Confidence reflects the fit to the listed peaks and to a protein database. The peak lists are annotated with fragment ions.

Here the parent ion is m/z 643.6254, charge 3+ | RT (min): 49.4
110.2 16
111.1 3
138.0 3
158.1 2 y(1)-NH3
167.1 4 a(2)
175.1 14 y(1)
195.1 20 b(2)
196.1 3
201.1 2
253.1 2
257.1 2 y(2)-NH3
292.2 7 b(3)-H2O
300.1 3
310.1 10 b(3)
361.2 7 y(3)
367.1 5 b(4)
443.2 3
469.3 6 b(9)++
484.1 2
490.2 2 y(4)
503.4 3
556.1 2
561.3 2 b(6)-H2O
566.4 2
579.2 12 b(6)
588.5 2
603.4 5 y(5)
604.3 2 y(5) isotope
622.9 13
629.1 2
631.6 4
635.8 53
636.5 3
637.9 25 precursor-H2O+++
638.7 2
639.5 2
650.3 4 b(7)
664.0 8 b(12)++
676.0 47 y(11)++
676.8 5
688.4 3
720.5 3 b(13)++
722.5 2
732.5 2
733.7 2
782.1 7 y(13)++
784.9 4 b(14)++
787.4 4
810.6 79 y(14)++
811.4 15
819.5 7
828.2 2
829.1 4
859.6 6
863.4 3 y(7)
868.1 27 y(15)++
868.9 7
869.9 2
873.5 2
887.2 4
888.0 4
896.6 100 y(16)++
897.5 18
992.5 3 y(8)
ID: HGDGPDAMREMELESVR (99%)
Mods: none | Elemental formula: C77H125N25O29S2 | Calculated monoisotopic mass: 1927.8516 Da | Precursor mass error: +1.4 ppm | Intensity explained: 66% | Bonds covered: 12 of 16 | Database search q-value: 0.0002 | From protein: Carbonic anhydrase (N4G62_01090, A0ABU5LL14)

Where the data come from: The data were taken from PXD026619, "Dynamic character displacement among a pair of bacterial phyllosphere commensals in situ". Species listed for the study: Rhizobium sp. Leaf68 and Sphingomonas sp. Leaf257. Protein cleavage by trypsin. Instrument: Orbitrap Fusion (fragmentation by HCD). Fragments were measured at unit resolution, so match them within 0.5 m/z.